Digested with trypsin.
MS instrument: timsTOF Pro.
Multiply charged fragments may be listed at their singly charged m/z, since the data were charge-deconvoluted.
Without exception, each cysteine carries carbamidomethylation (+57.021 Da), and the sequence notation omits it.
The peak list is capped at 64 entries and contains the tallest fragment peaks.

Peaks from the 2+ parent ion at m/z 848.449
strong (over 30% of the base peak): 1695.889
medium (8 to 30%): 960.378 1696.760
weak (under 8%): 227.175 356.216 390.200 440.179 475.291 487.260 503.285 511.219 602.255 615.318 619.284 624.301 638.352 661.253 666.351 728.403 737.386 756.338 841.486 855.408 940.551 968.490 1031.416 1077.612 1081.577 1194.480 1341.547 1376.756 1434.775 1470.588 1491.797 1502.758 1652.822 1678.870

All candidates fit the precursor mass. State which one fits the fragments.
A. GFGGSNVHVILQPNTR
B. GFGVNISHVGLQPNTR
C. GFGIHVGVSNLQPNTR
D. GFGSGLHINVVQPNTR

Answer: A
How many b and y ions does each candidate match? 13 for A, 7 for B, 7 for C and 5 for D.

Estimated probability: 99%
Identified fragments:
- prec, 1695.889
- y7, 841.486
- y4, 487.260
- y9, 1077.612
- y6, 728.403
- b9, 855.408
- b8, 756.338
- y8, 940.551
- y14, 1491.797
- y5, 615.318
- b7-NH3, 602.255
- b10, 968.490
- b11, 1081.577
- b7, 619.284
- y13, 1434.775